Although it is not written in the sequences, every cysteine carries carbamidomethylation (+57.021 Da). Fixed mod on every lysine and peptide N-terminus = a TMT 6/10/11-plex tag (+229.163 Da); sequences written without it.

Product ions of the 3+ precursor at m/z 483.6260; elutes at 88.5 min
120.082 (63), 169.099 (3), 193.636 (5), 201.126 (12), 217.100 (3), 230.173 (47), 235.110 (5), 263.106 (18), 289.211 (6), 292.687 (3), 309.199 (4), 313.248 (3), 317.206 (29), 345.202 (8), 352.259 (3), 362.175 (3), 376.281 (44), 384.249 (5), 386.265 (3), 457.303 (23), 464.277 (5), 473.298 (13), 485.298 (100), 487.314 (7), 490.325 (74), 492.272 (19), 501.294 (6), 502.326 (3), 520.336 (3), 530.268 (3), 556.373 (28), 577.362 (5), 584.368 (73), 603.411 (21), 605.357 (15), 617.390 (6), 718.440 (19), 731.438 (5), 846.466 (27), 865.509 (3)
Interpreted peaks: y1 +K at 376.281; y2 +N at 490.325; y3 +L at 603.411; y4 +D at 718.440; y5 +F at 865.509; b1 +S at 317.206; b3 +PA at 485.298; b4 +V at 584.368; b5 +F at 731.438; b6 +D at 846.466; y2-17 at 473.298; a1 at 289.211; a2 at 386.265; a3 at 457.303; a4 at 556.373; int PA at 169.099; int FD-28 at 235.110; int FD at 263.106; int VFD at 362.175; int PAVFD at 530.268; imm(F) at 120.082; whole tag at 230.173
Possible identities:
* SPAVFDLNK (near certain)
Mods: only the fixed ones | Elemental formula: C61[13C]8H111N13[15N]2O18 | Bond coverage: 7 of 8 | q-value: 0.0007 | Protein: Glutamate--tRNA ligase (gltX, Q250Q8) | Position in protein: 307-315 | Precursor neutral mass: 1447.856 Da

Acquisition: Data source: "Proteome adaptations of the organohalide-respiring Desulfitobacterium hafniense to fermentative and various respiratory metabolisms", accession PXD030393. The biological source of the sample is Desulfitobacterium hafniense DCB-2. Sample conditions: strain: DCB-2; material: cells; extract: OFF-Gel peptide fraction; fraction: 07. Digest: trypsin. Mass spectrometer Orbitrap Fusion Lumos, fragmentation HCD.